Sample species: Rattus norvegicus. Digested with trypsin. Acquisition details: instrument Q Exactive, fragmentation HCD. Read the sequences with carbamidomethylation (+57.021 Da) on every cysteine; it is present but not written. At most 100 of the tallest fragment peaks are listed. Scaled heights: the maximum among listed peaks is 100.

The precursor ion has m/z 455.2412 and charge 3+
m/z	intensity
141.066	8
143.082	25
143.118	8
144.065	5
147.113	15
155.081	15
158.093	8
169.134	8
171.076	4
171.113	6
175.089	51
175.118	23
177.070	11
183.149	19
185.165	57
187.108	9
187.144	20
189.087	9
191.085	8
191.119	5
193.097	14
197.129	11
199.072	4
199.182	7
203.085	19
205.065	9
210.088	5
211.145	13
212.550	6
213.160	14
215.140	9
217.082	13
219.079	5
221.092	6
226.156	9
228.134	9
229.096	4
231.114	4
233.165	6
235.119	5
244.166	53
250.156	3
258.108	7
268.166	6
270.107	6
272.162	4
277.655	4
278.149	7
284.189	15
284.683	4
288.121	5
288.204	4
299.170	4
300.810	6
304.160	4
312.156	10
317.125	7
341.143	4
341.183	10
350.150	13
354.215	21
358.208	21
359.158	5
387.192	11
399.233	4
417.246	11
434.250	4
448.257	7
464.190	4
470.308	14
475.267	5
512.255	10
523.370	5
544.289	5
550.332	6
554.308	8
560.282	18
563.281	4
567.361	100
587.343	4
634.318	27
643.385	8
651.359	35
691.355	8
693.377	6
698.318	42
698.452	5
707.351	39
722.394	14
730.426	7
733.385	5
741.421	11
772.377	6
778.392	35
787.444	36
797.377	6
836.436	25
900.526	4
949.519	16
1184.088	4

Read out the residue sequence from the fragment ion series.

Neutral precursor mass: 1362.702 Da, from m/z 455.2412 at charge 3+.

y series from the C-terminal end, starting value H2O + H+ (19.018):
y1 175.118: +156.100 = R
y2 304.160: +129.042 = E
y3 417.246: +113.086 = L/I
y4 554.308: +137.062 = H
y5 651.359: +97.051 = P
y6 722.394: +71.035 = A
y7 836.436: +114.042 = N
y8 949.519: +113.083 = L/I
Between the last y ion and the whole peptide (MH+): 414.19 = a stretch that the mass alone does not identify

Partial sequence: <gap 414.19>LNAPHLER. Read L as L or I.

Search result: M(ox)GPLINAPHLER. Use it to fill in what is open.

Gap 414.19 -> M(ox)GPL (414.194)
The whole peptide comes to 1362.708 Da, against 1362.702 measured.

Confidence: good, 90%
Explained peaks: 651.359 -> y5, 836.436 -> y7, 175.118 -> y1, 949.519 -> y8, 722.394 -> y6, 177.070 -> a2, 417.246 -> y3, 205.065 -> b2, 141.066 -> b2-CH4SO, 554.308 -> y4, 158.093 -> y1-NH3, 475.267 -> y8²⁺, 304.160 -> y2, 277.655 -> y4²⁺, 399.233 -> y3-H2O